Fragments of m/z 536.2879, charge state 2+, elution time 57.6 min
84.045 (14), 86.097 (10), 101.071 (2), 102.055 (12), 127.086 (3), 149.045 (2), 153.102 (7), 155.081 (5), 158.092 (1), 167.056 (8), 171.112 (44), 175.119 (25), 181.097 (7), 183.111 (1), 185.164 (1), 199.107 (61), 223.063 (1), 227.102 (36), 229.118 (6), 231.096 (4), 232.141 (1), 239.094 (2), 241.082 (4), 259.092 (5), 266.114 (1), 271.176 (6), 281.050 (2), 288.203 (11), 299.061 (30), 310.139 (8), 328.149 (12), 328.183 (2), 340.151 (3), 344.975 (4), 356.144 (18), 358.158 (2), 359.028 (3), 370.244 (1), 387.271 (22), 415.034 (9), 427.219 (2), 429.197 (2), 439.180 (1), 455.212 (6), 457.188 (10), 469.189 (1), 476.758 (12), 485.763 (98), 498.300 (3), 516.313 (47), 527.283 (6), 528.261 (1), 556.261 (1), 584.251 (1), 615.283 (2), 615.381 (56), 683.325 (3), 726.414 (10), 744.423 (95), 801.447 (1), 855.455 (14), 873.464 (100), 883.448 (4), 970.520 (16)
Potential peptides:
1) TPEEVEVIR (99%)
Formula: C46H78N12O17; Precursor error: +0.4 ppm; Cleavages seen: 8 of 8; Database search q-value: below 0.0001; From protein: Xaa-Pro dipeptidase (CHLRE_07g342920v5, A0A2K3DKJ4); Organism: Chlamydomonas reinhardtii; Observed mass: 1070.561 Da
Interpreted peaks:
  84.05 imm. E-H2O
  86.10 imm. L/I
  102.06 imm. E
  158.09 y1-NH3
  171.11 a2
  175.12 y1
  181.10 b2-H2O
  199.11 b2
  227.10 internal PE
  229.12 internal EV
  231.10 internal EE-CO
  241.08 internal EE-H2O
  259.09 internal EE
  271.18 y2-NH3
  288.20 y2
  310.14 b3-H2O
  328.15 b3
  328.18 internal VEV
  340.15 internal EEV-H2O
  356.14 internal PEE
  358.16 internal EEV
  370.24 y3-NH3
  387.27 y3
  429.20 a4
  439.18 b4-H2O
  455.21 internal PEEV
  457.19 b4
  476.76 y8-H2O++
  485.76 y8++
  498.30 y4-H2O
  516.31 y4
  527.28 p-H2O++
  528.26 a5
  556.26 b5
  584.25 internal PEEVE
  615.38 y5
  683.33 internal PEEVEV
  726.41 y6-H2O
  744.42 y6
  855.46 y7-H2O
  873.46 y7
  970.52 y8

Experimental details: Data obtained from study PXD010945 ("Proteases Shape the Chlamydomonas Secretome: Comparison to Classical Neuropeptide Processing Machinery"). Source organism: Chlamydomonas reinhardtii. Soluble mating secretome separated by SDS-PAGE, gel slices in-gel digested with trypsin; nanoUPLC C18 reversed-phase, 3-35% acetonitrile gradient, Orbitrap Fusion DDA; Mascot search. Proteins were cut into peptides with trypsin. Spectra from Orbitrap Fusion.